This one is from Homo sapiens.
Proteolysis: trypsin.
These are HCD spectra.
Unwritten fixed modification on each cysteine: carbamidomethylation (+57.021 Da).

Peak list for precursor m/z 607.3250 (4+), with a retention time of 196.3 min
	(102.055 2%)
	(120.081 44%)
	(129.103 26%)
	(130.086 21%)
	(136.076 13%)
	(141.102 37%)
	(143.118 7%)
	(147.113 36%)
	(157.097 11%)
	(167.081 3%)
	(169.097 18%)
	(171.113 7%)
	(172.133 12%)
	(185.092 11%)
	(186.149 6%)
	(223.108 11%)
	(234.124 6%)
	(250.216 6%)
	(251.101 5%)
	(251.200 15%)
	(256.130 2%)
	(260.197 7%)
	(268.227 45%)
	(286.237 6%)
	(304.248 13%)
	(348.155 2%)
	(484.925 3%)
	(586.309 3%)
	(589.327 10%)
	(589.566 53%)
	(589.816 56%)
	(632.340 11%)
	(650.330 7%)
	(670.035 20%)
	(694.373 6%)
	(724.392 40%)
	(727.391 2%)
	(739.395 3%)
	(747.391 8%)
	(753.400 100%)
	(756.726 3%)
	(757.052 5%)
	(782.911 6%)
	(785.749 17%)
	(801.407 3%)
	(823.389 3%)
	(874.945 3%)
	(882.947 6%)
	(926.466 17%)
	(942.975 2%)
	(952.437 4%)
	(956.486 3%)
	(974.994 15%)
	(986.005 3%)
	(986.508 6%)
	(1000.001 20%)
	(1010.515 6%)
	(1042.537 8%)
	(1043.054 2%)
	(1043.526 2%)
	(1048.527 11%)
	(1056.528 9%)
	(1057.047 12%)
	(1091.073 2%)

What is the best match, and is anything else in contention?
APSYLEISSMRRILDSAEFIK
Conf.: near certain

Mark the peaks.
* 102.06 = immonium E
* 120.08 = immonium F
* 129.10 = y1-H2O
* 130.09 = y1-NH3
* 136.08 = immonium Y
* 141.10 = a2
* 147.11 = y1
* 157.10 = int(PS-CO)
* 167.08 = int(PS-H2O)
* 169.10 = b2
* 185.09 = int(PS)
* 223.11 = int(SY-CO)
* 251.10 = int(SY)
* 256.13 = b3
* 260.20 = y2
* 348.16 = int(PSY)
* 589.33 = y15³⁺
* 589.57 = y20⁴⁺
* 589.82 = y20⁴⁺ isotope
* 632.34 = y16³⁺
* 670.04 = y17³⁺
* 694.37 = y6
* 724.39 = y18³⁺
* 753.40 = y19³⁺
* 785.75 = y20³⁺
* 1010.52 = b18²⁺